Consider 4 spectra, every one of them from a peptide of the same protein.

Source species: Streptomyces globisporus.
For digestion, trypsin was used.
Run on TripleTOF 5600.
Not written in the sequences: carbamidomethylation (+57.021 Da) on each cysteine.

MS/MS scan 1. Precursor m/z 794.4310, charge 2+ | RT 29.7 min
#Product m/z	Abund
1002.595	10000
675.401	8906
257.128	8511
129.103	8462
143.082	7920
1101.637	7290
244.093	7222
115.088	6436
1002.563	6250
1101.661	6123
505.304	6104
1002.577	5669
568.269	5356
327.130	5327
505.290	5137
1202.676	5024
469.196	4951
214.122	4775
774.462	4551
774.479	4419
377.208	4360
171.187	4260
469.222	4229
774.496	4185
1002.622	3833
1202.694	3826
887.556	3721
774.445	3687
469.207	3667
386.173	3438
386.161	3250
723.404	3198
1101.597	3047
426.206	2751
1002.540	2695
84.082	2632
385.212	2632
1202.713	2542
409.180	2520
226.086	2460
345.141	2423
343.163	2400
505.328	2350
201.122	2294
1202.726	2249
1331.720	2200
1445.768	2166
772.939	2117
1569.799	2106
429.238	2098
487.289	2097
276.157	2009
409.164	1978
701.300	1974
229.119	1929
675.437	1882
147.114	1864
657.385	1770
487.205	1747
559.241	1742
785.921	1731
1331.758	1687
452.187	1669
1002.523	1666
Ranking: {"[+43.0058]-VNETVDIVGIKTEK": "probable, 90%"}
Interpreted peaks:
* 675.40 = y6
* 257.13 = b2
* 129.10 = y1-H2O
* 143.08 = b1
* 244.09 = internal NE
* 115.09 = a1
* 1101.66 = y10
* 505.30 = y4
* 1002.58 = y9
* 568.27 = b5-H2O
* 327.13 = internal NET-H2O
* 774.48 = y7
* 377.21 = y3
* 1202.69 = y11
* 887.56 = y8
* 469.21 = b4-H2O
* 386.17 = b3
* 723.40 = y13 2+
* 84.08 = immonium K-NH3
* 385.21 = internal DIVG
* 226.09 = internal NE-H2O
* 345.14 = internal NET
* 1445.77 = y13
* 429.24 = internal TVDI
* 487.29 = y4-H2O
* 276.16 = y2
* 701.30 = b6
* 229.12 = internal DI
* 147.11 = y1
* 657.39 = y6-H2O
* 487.21 = b4
* 785.92 = prec-NH3 2+
* 1331.76 = y12

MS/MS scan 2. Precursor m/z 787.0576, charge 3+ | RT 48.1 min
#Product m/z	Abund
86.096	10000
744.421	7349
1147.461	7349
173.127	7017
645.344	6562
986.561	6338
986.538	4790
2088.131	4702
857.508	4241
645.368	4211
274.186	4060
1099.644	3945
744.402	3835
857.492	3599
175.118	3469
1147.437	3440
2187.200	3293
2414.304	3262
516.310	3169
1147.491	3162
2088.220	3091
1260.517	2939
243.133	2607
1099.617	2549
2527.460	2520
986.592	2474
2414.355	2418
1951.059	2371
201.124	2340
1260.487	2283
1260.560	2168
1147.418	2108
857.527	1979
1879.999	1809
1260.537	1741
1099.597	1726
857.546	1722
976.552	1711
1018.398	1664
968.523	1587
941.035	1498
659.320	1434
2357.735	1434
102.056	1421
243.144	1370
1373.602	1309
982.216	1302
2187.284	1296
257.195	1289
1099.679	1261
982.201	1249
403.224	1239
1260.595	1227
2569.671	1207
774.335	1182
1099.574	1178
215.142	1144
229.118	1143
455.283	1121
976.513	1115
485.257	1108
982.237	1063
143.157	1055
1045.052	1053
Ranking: {"NKADMVDDEEILELVELEVR": "confident, 99%"}
Interpreted peaks:
* 86.10 = immonium L/I
* 744.42 = y6
* 1147.46 = b10
* 986.56 = y8
* 857.51 = y7
* 645.37 = y5
* 274.19 = y2
* 1099.64 = y9
* 175.12 = y1
* 516.31 = y4
* 1260.54 = b11
* 1018.40 = b9
* 968.52 = y8-H2O
* 659.32 = b6
* 102.06 = immonium E
* 243.14 = b2
* 1373.60 = b12
* 403.22 = y3
* 774.34 = b7
* 455.28 = internal LELV
* 485.26 = y8-NH3 2+

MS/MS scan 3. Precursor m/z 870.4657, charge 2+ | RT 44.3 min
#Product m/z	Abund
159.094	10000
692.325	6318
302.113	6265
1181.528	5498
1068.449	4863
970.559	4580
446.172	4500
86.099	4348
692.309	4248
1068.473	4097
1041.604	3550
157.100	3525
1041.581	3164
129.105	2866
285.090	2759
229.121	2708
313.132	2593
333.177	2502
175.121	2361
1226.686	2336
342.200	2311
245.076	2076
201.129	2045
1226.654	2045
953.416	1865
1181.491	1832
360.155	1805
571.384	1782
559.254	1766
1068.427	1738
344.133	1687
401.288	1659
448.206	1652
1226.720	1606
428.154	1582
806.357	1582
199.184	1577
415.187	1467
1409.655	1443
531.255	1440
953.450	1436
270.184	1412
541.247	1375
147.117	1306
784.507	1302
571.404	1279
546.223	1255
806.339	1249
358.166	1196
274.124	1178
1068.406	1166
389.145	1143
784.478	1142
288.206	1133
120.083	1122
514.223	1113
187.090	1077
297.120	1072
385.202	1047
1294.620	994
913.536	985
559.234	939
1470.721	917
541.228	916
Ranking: {"[+43.0058]-LLDEGQAGENVGLLLR": "probable, 85%"}
Interpreted peaks:
* 970.56 = y9
* 86.10 = immonium L/I
* 1041.60 = y10
* 157.10 = b1
* 175.12 = y1
* 1226.69 = y12
* 571.38 = y5
* 401.29 = y3
* 270.18 = b2
* 784.51 = y7
* 288.21 = y2
* 385.20 = b3
* 913.54 = y8

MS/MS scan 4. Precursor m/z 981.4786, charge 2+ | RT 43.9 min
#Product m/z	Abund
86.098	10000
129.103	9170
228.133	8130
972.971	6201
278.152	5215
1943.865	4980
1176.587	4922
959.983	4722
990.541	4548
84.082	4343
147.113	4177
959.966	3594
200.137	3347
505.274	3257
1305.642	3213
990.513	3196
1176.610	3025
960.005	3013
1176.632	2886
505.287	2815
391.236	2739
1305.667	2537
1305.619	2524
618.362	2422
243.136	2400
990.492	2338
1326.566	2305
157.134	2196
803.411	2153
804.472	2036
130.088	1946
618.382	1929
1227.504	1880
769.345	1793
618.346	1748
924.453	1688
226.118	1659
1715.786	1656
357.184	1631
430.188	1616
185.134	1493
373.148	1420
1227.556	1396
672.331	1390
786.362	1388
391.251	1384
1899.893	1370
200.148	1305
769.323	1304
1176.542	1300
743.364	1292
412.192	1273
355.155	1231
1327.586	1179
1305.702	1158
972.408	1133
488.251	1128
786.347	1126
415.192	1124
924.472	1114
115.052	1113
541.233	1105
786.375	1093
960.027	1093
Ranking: {"[+43.0058]-ALEGDKEWGESVLNLMK": "probable, 90%"}
Interpreted peaks:
* 86.10 = immonium L/I
* 129.10 = y1-H2O
* 228.13 = b2
* 972.97 = prec-NH3 2+
* 278.15 = y2
* 990.54 = y9
* 84.08 = immonium K-NH3
* 147.11 = y1
* 200.14 = a2
* 505.27 = y4
* 1305.64 = y11
* 1176.61 = y10
* 391.24 = y3
* 618.36 = y5
* 243.14 = internal LE
* 803.41 = y14 2+
* 804.47 = y7
* 130.09 = y1-NH3
* 1227.50 = b11-H2O
* 769.35 = b7-NH3
* 357.18 = b3
* 373.15 = internal EWG
* 786.36 = b7
* 1327.59 = b12-NH3
* 488.25 = y4-NH3
* 924.47 = y16 2+
* 115.05 = b1
* 786.38 = b14 2+

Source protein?
Elongation factor Tu (tuf, A0ABN8UYK9).

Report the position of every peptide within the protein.
NKADMVDDEEILELVELEVR (138-157), ALEGDKEWGESVLNLMK (180-196), VNETVDIVGIKTEK (241-254), LLDEGQAGENVGLLLR (268-283).

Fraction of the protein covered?
Coverage by residue: 67 of 397 (17%).